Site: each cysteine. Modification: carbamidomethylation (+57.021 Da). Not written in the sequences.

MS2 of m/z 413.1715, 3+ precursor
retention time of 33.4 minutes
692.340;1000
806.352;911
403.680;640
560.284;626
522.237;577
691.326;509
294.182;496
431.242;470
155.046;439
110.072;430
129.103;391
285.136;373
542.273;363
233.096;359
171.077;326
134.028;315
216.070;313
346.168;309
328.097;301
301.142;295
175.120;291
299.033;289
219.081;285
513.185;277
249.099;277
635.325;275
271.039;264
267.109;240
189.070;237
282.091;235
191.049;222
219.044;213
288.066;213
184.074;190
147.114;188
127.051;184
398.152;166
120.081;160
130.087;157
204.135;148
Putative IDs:
#1 N[+0.9840]GCVDMEHFK [almost certain, 99%]
Mods: deamidation on N1
Chemical formula: C51H76N14O18S2
Theoretical neutral mass: 1236.4903 Da
Error: +1.9 ppm
Measured neutral mass: 1236.493 Da
Order taken from the database: N1-V4
Labelled peaks:
147.114 y1
294.182 y2
431.242 y3
560.284 y4
691.326 y5
346.168 y5^2
806.352 y6
403.680 y6^2
129.103 y1-18
130.087 y1-17
542.273 y4-18
155.046 b2-18
249.099 internal EH-18
267.109 internal EH
285.136 internal HF
398.152 internal MEH
110.072 H immonium
120.081 F immonium

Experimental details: Organism of origin: Homo sapiens. The enzyme used for digestion was trypsin. Fragmented using HCD.